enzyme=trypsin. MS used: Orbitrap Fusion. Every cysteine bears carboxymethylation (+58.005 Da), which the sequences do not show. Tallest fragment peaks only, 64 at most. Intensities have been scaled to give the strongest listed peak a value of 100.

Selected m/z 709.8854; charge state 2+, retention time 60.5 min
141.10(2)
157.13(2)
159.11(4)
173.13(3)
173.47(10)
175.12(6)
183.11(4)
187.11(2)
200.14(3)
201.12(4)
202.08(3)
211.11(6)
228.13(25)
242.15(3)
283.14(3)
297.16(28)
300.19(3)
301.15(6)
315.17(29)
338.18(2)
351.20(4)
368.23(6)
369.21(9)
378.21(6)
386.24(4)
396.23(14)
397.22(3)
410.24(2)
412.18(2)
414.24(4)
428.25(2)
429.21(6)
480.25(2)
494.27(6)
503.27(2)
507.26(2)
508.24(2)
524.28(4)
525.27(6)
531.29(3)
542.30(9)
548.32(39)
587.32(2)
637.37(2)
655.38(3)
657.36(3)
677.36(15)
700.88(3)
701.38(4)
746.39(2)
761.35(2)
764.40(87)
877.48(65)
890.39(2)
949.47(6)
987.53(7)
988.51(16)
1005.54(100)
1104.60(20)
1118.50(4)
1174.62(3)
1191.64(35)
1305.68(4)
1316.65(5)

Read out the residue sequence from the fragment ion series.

The 2+ precursor at m/z 709.8854 corresponds to a neutral mass of 1417.756 Da.

y series from the C-terminal end, starting value H2O + H+ (19.018):
y1 175.12: +156.10 = R
y2 338.18: +163.06 = Y
y4 548.32: +210.14 = a gap consistent with L/I + P
y5 677.36: +129.04 = E
y6 764.40: +87.04 = S
y7 877.48: +113.08 = L/I
y8 1005.54: +128.06 = Q
y9 1104.60: +99.06 = V
y10 1191.64: +87.04 = S
y11 1305.68: +114.04 = N
The whole peptide (MH+) lies 113.08 above the last y ion, matching L/I

b ions in order from the N-terminus, measured from a proton (1.007):
b2 228.13: +227.12 = a gap consistent with A + R, or L/I + N, or Q + V
b3 315.17: +87.04 = S
b4 414.24: +99.07 = V
b5 542.30: +128.06 = Q
b6 655.38: +113.08 = L/I

These steps get as far as LNSVQLSE<210.14>YR, leaving the gaps open. Any L could be I.

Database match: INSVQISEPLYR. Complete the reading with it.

Gap 210.14 -> PL (210.137)
Calculated mass 1417.757 Da; observed 1417.756 Da.

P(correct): 99%
Interpreted peaks: 1005.54 y8+; 764.40 y6+; 877.48 y7+; 548.32 y4+; 1191.64 y10+; 315.17 b3+; 297.16 b3-H2O+; 228.13 b2+; 1104.60 y9+; 988.51 y8-NH3+; 677.36 y5+; 396.23 b4-H2O+; 542.30 b5+; 987.53 y8-H2O+; 429.21 internal NSVQ; 175.12 y1+; 494.27 y8-H2O++; 211.11 b2-NH3+; 301.15 internal NSV; 525.27 b5-NH3+; 201.12 internal IS; 1305.68 y11+; 414.24 b4+; 524.28 b5-H2O+; 159.11 internal SV-CO; 183.11 internal IS-H2O; 386.24 a4+; 701.38 precursor-NH3++; 173.13 internal IS-CO; 531.29 y4-NH3+; 655.38 b6+; 283.14 internal NSV-H2O; 202.08 internal NS; 700.88 precursor-H2O++; 1174.62 y10-NH3+; 242.15 internal QI; 200.14 a2+; 187.11 internal SV; 338.18 y2+; 637.37 b6-H2O+; 503.27 y8++; 587.32 y10-H2O++; 428.25 internal SVQI; 746.39 y6-H2O+